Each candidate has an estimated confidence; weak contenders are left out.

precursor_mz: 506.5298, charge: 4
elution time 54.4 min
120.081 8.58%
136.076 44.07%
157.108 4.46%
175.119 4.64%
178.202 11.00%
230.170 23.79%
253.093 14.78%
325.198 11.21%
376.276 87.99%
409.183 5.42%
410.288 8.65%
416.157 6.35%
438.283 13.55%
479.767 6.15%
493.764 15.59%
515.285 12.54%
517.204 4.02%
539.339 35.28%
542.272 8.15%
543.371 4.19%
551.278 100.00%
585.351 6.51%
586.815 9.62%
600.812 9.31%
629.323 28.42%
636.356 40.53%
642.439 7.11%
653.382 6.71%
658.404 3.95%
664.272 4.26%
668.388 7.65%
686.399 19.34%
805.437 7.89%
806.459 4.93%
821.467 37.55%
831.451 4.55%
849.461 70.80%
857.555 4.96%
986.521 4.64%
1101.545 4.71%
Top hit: RPAIFTYHDVGLNYK[+229.1629]
Confidence: almost certain, 99%
Modified residues: a TMT 6/10/11-plex tag on K15
Elemental formula: C92[13C]4H144N23[15N]O24
Calculated monoisotopic mass: 2022.0890 Da
Bond coverage: 12 of 14
Order not fixed by the main ion series: R1-A3
What each peak is: Imm-F at 120.081, Imm-Y at 136.076, cleaved tag at 230.170, int HD at 253.093, b3 at 325.198, y1 at 376.276, int HDVG at 409.183, a4 at 410.288, int YHD at 416.157, b4 at 438.283, b8^2+ at 493.764, int TYHD at 517.204, y2 at 539.339, b9-H2O^2+ at 542.272, b9^2+ at 551.278, b5 at 585.351, b10^2+ at 600.812, b11^2+ at 629.323, y3-NH3 at 636.356, y3 at 653.382, a6 at 658.404, b6-H2O at 668.388, b6 at 686.399, y5-NH3 at 806.459, a7 at 821.467, b7-H2O at 831.451, b7 at 849.461, b8 at 986.521, b9 at 1101.545

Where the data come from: Taxonomy: Mus musculus. Liver lysed in 8 M urea/TEAB, digested with LysC and trypsin, TMT 10-plex labelled, basic pH reverse-phase fractionation into 24 fractions, each run 2 h on Easy nLC 1200 with Orbitrap Fusion Lumos, HCD MS2. Cleavage enzyme: trypsin. Which instrument and fragmentation? Orbitrap Fusion Lumos and HCD.